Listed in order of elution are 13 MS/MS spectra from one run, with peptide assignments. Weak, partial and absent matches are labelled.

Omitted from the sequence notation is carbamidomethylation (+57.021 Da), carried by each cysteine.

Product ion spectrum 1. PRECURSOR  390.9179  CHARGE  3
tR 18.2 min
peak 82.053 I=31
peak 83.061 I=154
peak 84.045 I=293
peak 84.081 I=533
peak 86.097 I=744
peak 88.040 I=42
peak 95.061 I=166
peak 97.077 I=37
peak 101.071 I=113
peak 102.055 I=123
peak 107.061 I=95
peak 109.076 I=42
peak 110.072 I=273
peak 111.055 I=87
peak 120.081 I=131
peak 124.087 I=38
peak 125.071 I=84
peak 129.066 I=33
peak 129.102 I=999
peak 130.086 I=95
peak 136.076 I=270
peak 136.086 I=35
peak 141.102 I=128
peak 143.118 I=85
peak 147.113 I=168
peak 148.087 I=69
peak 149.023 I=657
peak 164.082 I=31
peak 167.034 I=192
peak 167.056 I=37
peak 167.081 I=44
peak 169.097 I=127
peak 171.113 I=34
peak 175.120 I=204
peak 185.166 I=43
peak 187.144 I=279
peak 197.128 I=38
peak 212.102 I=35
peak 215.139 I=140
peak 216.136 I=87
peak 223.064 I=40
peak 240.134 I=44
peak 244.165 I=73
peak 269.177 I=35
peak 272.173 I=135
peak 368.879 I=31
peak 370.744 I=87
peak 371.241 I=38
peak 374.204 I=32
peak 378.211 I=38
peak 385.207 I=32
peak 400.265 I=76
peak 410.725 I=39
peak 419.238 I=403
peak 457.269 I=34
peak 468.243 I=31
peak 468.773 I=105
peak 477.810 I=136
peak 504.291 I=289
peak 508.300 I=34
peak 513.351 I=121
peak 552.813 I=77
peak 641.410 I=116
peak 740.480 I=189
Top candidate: SKTIVQLKPR picked at isotope +1
Match confidence: confident
Next best: nothing close
Theoretical neutral mass: 1168.7292 Da
Matched intensity: 31%
Residues whose order the peaks leave open: S1-K2, T3-I4
Identified fragments: 86.097 imm(L/I) | 84.081 imm(K-NH3) | 84.045 imm(Q-NH3) | 175.120 y1 | 740.480 y6 | 477.810 y8++ | 272.173 y2 | 513.351 y4 | 641.410 y5 | 101.071 imm(Q) | 370.744 y6++ | 216.136 b2 | 400.265 y3

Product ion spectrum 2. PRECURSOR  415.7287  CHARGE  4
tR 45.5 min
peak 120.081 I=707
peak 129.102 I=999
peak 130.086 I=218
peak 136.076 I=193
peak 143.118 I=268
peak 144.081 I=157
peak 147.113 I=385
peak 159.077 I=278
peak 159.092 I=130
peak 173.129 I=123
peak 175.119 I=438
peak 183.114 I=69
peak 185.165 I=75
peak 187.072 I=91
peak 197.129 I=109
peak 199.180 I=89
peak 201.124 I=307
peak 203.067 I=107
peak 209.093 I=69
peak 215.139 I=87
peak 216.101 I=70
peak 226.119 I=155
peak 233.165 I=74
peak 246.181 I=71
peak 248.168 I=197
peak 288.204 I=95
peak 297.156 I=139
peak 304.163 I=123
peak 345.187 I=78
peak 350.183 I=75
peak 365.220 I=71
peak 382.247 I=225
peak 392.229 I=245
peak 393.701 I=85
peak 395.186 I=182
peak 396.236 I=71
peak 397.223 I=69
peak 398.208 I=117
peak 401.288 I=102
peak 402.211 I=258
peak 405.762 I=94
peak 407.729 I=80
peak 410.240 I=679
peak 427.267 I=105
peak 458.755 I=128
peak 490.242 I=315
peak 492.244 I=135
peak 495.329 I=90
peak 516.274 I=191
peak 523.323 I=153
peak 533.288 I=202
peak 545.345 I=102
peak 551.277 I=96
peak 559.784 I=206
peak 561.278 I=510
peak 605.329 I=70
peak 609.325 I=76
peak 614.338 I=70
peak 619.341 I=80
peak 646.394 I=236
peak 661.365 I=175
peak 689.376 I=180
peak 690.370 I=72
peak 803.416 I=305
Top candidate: EGKLISDINKAWER picked at isotope +1
Match confidence: confident
Next best: nothing close
Theoretical neutral mass: 1657.8788 Da
Matched intensity: 38%
Residues whose order the peaks leave open: E1-G2, K3-I5
Identified fragments: 410.240 b4-H2O | 561.278 y4 | 175.119 y1 | 490.242 y3 | 803.416 y6 | 159.077 a2 | 402.211 y6++ | 559.784 y9++ | 516.274 y8++ | 689.376 y5 | 523.323 b5-H2O | 297.156 b3-H2O | 159.092 imm(W) | 458.755 y7++ | 304.163 y2 | 427.267 internal-INKA | 551.277 y9-NH3++ | 187.072 b2 | 393.701 y6-NH3++ | 345.187 y5++

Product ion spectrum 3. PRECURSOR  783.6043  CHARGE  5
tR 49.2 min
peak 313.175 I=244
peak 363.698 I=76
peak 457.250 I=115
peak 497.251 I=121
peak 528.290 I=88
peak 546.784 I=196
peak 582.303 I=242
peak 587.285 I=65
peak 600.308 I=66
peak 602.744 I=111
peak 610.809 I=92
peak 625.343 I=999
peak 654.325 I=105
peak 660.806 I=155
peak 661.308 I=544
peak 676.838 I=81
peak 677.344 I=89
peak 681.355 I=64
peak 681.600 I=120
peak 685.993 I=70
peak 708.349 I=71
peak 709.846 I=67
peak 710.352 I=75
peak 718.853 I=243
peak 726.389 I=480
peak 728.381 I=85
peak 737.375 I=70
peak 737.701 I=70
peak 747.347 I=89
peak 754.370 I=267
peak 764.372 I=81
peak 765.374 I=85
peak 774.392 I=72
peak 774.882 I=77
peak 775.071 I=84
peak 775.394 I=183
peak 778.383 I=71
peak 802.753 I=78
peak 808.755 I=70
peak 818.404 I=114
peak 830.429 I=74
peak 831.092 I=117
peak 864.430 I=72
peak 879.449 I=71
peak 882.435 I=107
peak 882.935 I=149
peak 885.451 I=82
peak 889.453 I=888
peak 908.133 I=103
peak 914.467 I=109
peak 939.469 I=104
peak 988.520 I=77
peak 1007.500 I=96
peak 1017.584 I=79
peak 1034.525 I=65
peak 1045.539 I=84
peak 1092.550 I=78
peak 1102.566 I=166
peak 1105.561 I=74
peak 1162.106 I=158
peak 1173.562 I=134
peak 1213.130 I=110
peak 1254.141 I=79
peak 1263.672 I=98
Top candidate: APAPHRYEAVAGSEAGAQLHPVITTQSAGGVYTPAGPGAR picked at isotope +1
Match confidence: confident
Next best: nothing close
Theoretical neutral mass: 3911.9667 Da
Matched intensity: 64%
Taxon: Homo sapiens
Residues whose order the peaks leave open: A1-A9, G16-A17, L19-H20, P21-V22, T25-A28, G36-R40
Identified fragments: 625.343 y7 | 889.453 y9 | 726.389 y8 | 754.370 b15++ | 313.175 y7++ | 718.853 b14++ | 582.303 b11++ | 546.784 b10++ | 775.394 b7-H2O | 1102.566 y12 | 1162.106 b23++ | 882.935 b18++ iso1 | 497.251 b9++ | 457.250 y5 | 818.404 b17++ | 882.435 b18++ | 654.325 b13++ | 1007.500 b20++ | 610.809 b12++ | 528.290 y6 | 775.071 b23+++ | 1045.539 y11 | 1254.141 b25-H2O++ | 802.753 y25+++ | 1092.550 b10 | 988.520 y10 | 363.698 y8++ | 710.352 b14-H2O++ iso1 | 1105.561 b22++ | 808.755 b24+++ | 737.375 b22+++ | 709.846 b14-H2O++

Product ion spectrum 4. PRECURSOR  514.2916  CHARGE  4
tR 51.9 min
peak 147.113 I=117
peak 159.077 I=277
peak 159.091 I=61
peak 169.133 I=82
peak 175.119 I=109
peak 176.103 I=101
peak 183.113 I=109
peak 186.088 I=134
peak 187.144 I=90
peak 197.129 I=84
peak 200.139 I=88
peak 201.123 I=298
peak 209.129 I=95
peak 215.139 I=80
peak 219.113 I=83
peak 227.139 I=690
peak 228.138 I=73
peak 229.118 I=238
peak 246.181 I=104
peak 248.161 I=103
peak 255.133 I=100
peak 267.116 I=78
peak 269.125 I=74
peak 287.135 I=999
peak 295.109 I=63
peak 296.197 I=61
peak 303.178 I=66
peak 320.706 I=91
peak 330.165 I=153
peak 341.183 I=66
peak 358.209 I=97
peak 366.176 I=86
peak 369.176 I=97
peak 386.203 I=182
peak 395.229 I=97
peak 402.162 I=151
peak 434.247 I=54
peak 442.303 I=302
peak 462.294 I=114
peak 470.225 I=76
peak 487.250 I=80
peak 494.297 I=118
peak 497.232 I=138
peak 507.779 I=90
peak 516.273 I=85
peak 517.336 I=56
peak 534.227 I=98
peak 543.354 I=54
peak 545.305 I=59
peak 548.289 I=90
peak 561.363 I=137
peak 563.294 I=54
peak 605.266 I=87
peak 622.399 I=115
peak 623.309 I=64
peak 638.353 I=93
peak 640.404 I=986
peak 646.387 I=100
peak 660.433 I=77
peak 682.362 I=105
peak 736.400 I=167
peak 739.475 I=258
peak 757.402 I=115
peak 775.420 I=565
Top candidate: not identified

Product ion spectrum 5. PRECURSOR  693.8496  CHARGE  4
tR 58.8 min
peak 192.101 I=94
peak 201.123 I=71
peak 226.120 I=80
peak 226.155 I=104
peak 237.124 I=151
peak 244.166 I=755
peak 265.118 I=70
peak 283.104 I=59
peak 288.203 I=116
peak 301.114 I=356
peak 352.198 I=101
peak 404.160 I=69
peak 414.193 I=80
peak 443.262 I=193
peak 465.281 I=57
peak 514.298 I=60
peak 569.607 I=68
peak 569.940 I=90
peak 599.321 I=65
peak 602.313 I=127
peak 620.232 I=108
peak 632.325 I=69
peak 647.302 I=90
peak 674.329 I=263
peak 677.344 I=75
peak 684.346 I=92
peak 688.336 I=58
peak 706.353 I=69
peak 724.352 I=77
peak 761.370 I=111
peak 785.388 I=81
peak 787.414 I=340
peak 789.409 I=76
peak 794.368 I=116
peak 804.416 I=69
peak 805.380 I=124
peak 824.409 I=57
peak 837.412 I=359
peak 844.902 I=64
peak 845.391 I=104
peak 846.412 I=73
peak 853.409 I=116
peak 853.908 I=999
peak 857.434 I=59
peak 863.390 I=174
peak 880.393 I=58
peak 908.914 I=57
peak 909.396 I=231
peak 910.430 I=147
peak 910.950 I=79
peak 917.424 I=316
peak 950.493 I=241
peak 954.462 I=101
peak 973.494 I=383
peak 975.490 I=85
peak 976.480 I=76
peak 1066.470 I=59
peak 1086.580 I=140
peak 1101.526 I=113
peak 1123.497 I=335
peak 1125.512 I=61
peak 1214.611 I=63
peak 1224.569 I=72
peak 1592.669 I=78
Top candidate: THLIQEDILPYCRPTFPTSNNPR picked at isotope +3
Match confidence: fairly confident
Next best: nothing close
Theoretical neutral mass: 2768.3704 Da
Matched intensity: 27%
Taxon: Homo sapiens
Residues whose order the peaks leave open: T1-L3, Q5-D7, Y11-F16, T18-R23
Identified fragments: 853.908 y14++ | 837.412 b7 | 950.493 b8 | 805.380 y13++ | 845.391 y14-NH3++ | 352.198 b3 | 569.940 y14+++ iso1 | 785.388 y7 | 414.193 internal-CRP | 910.950 b15-NH3++ | 569.607 y14+++ | 844.902 y14-H2O++ | 688.336 y6 | 465.281 b4

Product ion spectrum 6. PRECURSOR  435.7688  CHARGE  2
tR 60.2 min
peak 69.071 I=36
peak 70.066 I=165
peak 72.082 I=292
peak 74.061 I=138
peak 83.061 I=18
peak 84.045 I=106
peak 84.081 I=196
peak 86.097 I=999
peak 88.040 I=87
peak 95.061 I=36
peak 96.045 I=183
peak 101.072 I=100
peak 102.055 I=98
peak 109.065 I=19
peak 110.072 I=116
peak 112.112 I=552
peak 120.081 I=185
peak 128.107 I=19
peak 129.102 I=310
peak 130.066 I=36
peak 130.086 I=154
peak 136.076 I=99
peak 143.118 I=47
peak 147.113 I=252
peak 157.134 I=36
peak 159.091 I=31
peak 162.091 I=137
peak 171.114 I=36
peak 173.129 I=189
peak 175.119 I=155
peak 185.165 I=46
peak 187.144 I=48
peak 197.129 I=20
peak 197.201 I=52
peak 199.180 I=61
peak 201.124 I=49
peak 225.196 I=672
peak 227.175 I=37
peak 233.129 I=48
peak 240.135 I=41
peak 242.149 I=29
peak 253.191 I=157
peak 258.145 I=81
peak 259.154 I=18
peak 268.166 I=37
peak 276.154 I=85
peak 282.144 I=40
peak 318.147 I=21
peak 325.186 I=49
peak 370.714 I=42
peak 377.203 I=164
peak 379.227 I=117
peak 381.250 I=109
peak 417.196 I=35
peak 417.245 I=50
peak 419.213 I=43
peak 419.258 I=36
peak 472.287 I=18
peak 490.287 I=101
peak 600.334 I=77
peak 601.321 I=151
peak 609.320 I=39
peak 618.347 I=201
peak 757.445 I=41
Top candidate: no peptide assigned

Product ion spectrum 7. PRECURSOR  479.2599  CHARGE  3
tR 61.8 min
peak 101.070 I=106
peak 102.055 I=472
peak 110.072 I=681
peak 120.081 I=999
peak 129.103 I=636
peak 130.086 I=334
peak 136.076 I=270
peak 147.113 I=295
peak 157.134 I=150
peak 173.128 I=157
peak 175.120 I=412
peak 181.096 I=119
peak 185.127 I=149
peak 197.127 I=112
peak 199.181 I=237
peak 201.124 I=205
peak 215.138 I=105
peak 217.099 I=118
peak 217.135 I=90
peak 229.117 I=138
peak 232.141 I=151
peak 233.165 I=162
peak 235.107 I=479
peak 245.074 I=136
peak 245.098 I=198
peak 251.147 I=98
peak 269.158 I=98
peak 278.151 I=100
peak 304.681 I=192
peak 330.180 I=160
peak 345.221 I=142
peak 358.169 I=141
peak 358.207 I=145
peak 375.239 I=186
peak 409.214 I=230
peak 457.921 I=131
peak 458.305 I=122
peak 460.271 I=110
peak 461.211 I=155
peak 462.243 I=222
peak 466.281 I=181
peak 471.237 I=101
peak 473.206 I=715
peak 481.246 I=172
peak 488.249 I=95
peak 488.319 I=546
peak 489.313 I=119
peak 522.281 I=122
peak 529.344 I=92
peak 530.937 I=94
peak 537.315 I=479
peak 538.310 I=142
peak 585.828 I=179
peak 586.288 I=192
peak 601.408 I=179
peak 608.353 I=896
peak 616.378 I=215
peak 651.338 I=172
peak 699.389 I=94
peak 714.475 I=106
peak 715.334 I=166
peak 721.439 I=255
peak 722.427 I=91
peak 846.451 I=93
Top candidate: [Delta:H(2)C(2)]-M[Oxidation]ALDIEIAAYRK
Match confidence: fairly confident
Next best: nothing close
Theoretical neutral mass: 1434.7541 Da
Matched intensity: 42%
Residues whose order the peaks leave open: M1-A2, L3-D4, Y10-R11
Identified fragments: 608.353 y5 | 473.206 b4 | 129.103 y1-H2O | 537.315 y4 | 102.055 imm(E) | 130.086 y1-NH3 | 147.113 y1 | 136.076 imm(Y) | 721.439 y6 | 462.243 internal-AAYR | 245.098 b2 | 304.681 y5++ | 586.288 b5 | 466.281 y3 | 651.338 b6-CH4SO | 715.334 b6 | 330.180 a3 | 181.096 b2-CH4SO | 217.099 a2 | 269.158 y4++

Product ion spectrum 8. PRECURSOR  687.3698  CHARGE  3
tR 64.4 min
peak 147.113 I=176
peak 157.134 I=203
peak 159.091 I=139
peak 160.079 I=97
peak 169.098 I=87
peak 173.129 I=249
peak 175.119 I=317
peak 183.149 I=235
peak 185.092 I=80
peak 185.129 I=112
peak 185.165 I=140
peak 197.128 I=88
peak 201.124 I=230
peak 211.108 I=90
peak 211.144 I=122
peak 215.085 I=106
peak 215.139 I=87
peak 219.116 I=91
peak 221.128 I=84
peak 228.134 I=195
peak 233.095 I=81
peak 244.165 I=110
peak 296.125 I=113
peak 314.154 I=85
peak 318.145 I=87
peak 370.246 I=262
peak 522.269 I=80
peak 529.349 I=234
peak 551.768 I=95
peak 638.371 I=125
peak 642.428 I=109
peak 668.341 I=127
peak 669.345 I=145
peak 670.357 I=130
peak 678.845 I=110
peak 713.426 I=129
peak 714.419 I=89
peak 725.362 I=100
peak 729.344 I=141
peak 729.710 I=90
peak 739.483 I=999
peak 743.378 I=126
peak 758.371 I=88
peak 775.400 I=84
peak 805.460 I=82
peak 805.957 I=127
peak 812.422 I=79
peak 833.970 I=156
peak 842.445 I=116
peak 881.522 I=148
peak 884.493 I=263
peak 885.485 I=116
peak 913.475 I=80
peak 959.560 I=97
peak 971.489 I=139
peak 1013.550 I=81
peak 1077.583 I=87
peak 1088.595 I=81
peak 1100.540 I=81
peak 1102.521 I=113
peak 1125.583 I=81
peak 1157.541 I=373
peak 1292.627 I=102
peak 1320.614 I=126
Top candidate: ETLRENVEEGYPILQLR picked at isotope +1
Match confidence: confident
Next best: nothing close
Theoretical neutral mass: 2058.0746 Da
Matched intensity: 35%
Residues whose order the peaks leave open: E1-N6, L14-L16
Identified fragments: 739.483 y6 | 1157.541 b10 | 175.119 y1 | 370.246 y6++ | 529.349 y4 | 971.489 b8 | 743.378 b6 | 1320.614 b11 | 842.445 b7 | 642.428 y5 | 725.362 b6-H2O | 959.560 y8 | 318.145 internal-GYP | 1100.540 b9 | 1088.595 y9

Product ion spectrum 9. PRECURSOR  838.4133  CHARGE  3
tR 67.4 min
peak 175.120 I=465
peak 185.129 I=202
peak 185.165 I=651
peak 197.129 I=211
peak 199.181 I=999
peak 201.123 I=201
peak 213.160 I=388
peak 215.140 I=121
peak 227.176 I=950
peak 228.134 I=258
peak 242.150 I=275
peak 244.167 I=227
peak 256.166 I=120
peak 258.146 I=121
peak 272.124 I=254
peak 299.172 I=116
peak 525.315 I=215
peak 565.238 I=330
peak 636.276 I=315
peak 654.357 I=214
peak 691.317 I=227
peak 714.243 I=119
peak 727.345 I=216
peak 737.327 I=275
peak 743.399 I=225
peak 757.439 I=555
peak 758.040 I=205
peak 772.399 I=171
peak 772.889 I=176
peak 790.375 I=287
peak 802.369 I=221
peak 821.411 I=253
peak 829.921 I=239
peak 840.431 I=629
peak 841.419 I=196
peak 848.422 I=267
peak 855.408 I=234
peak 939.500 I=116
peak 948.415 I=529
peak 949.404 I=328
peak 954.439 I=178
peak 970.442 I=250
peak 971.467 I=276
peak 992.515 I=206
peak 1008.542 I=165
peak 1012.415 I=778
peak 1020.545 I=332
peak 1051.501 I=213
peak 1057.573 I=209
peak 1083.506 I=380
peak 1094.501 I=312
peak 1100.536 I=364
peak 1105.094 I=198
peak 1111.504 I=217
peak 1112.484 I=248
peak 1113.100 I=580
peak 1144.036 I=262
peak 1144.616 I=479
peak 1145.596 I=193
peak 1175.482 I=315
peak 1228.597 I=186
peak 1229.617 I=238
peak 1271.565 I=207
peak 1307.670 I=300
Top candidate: ILVSCNNQQDLQEW[Dioxidation]VEHLQK
Match confidence: doubtful
Next best: nothing close
Identified fragments: 199.181 a2 | 227.176 b2 | 1083.506 y8-NH3 | 1100.536 y8 | 1111.504 b18-NH3++ | 525.315 y4 | 654.357 y5 | 1228.597 y9 | 258.146 y2-NH3

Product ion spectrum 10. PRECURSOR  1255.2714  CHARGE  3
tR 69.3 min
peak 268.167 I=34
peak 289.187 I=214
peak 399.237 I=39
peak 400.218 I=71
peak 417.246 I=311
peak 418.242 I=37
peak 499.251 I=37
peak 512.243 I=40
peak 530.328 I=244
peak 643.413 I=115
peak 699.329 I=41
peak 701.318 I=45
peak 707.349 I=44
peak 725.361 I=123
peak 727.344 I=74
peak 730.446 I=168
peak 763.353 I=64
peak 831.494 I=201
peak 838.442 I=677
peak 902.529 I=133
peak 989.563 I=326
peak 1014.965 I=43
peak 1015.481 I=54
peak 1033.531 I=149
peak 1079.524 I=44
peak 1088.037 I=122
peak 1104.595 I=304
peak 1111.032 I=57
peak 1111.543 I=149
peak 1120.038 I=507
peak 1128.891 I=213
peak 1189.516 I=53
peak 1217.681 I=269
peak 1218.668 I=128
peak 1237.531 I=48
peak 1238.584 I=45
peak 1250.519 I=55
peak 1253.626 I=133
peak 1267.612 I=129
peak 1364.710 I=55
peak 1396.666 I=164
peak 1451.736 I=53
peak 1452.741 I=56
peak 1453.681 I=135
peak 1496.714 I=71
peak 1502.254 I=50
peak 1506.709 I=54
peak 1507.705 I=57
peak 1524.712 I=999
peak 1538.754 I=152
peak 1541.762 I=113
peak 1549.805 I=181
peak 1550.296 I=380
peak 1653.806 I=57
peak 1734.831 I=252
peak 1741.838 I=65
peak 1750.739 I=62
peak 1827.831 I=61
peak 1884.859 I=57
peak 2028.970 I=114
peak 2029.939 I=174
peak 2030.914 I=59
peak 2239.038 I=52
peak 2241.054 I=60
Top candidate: ASQLSTHLPTCAEGAPIGSGSSDSSM[Oxidation]LDSATSLIQAAK picked at isotope +1
Match confidence: confident
Next best: nothing close
Theoretical neutral mass: 3761.7724 Da
Matched intensity: 75%
Residues whose order the peaks leave open: A1-L4, S5-H7, P9-A12, P16-I17, G18-S19, A36-K38
Identified fragments: 1524.712 b15 | 838.442 b8 | 1120.038 y23++ | 989.563 y10 | 417.246 y4 | 1104.595 y11 | 1217.681 y12 | 1734.831 b17 | 530.328 y5 | 289.187 y3 | 831.494 y8 | 730.446 y7 | 1396.666 b13 | 1538.754 y15 | 1111.543 y23-NH3++ | 1453.681 b14 | 902.529 y9 | 1267.612 b12 | 725.361 b7 | 1088.037 y23-CH4SO++ | 643.413 y6 | 2028.970 y21 | 727.344 b14++ | 1496.714 a15 | 400.218 b4 | 1827.831 y18 | 1507.705 b15-NH3 | 1884.859 y19 | 1653.806 y16 | 1111.032 y23-H2O++ | 1452.741 y14 iso1 | 1364.710 y13 | 1506.709 b15-H2O | 1451.736 y14 | 2239.038 y23 | 707.349 b7-H2O | 1014.965 y21++ | 399.237 y4-H2O | 499.251 internal-PIGSGS | 268.167 internal-PIG

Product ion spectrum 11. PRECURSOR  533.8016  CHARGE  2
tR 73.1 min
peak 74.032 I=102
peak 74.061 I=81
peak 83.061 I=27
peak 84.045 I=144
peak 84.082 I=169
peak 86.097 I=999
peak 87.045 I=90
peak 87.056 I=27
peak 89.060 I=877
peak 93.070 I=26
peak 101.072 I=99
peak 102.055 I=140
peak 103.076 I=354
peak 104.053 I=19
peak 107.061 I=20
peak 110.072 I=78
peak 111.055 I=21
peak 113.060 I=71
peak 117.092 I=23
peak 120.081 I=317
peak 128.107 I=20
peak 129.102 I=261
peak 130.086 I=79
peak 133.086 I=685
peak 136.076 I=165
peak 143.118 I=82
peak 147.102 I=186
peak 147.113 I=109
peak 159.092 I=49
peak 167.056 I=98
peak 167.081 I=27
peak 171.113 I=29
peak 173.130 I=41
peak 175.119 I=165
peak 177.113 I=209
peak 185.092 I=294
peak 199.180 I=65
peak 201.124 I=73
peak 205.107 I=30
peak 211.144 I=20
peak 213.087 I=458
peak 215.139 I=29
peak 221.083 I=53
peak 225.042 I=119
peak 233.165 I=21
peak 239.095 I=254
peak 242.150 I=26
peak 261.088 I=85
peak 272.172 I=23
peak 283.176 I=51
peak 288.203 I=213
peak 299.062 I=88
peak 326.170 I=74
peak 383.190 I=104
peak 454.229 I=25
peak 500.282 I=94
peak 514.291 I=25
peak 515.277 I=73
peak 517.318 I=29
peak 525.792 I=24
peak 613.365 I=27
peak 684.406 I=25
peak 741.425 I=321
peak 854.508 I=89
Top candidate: [Delta:H(2)C(2)]-DALGALPDLR
Match confidence: leaning
Next best: nothing close
Identified fragments: 86.097 imm(L/I) | 213.087 b2 | 741.425 y7 | 185.092 a2 | 288.203 y2 | 175.119 y1 | 383.190 b4 | 500.282 y4 | 854.508 y8 | 326.170 b3 | 613.365 y5 | 242.150 internal-ALG | 684.406 y6 | 454.229 b5

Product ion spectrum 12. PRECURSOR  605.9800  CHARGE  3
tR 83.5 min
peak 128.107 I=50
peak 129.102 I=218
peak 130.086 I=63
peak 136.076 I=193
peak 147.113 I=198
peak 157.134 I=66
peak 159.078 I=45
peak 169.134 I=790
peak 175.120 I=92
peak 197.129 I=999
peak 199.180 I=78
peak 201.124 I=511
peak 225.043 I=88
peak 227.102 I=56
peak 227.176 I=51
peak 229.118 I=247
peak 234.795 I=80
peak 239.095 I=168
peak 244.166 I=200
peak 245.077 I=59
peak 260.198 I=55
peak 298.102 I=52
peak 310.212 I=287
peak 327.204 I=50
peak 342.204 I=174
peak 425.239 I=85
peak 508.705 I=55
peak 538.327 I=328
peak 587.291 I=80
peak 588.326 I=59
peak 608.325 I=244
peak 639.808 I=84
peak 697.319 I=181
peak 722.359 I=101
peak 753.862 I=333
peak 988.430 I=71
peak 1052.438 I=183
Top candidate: [Delta:H(2)C(2)]-LGILDLLDEECKM[Oxidation]PK
Match confidence: fairly confident
Next best: nothing close
Theoretical neutral mass: 1814.9158 Da
Matched intensity: 75%
Residues whose order the peaks leave open: L1-G2, D8-M13
Identified fragments: 197.129 b2 | 169.134 a2 | 201.124 internal-LD-CO | 753.862 y12++ | 538.327 b5 | 310.212 b3 | 229.118 internal-LD | 129.102 y1-H2O | 244.166 y2 | 147.113 y1 | 1052.438 y8 | 697.319 y11++ | 342.204 internal-ILD | 639.808 y10++ | 199.180 internal-IL-CO | 130.086 y1-NH3 | 245.077 internal-DE | 227.176 internal-IL | 327.204 y3-CH4SO

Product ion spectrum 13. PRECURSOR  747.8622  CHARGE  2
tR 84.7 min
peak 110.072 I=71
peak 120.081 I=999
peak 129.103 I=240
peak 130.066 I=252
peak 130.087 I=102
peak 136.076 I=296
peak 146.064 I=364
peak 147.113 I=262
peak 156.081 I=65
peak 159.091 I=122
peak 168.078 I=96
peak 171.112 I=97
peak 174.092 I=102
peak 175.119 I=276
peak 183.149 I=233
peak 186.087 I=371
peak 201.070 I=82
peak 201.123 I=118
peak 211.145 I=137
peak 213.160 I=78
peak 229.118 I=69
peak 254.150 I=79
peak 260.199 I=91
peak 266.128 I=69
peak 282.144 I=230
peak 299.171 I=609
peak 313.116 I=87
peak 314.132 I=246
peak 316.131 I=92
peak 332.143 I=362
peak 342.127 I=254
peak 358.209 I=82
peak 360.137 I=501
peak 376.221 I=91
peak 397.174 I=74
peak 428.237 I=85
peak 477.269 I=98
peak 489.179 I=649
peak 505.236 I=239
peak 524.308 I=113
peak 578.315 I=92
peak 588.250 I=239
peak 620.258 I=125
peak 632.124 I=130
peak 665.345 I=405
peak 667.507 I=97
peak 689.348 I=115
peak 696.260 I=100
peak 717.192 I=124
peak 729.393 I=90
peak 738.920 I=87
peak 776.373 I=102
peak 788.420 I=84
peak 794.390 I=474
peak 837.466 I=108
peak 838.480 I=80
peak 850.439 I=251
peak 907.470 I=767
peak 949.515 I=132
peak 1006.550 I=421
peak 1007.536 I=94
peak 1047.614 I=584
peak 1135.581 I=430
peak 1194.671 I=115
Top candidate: [Acetyl]-MWEVLESTTQTK
Match confidence: leaning
Next best: nothing close
Identified fragments: 907.470 y8 | 489.179 b3 | 360.137 b2 | 794.390 y7 | 1135.581 y10 | 1006.550 y9 | 665.345 y6 | 146.064 a1 | 332.143 a2 | 147.113 y1 | 342.127 b2-H2O | 129.103 y1-H2O | 588.250 b4 | 159.091 imm(W) | 201.123 internal-EV-CO | 776.373 y7-H2O | 130.087 y1-NH3 | 477.269 y4 | 316.131 internal-WE | 578.315 y5 | 376.221 y3 | 358.209 y3-H2O | 213.160 internal-VL | 229.118 internal-EV

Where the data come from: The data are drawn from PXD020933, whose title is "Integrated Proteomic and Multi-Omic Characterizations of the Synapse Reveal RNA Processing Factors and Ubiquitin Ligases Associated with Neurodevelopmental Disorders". The study's record names Homo sapiens and Mus musculus. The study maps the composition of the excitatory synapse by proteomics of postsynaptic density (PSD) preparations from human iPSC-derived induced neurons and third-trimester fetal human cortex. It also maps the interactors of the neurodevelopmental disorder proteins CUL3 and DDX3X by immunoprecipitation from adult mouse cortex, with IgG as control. Sample details: strain: hiPSC-derived induced neurons; material: induced neurons; time: 3 weeks; extract: postsynaptic density fraction. Digestion was done with trypsin. Measured on Q Exactive (HCD).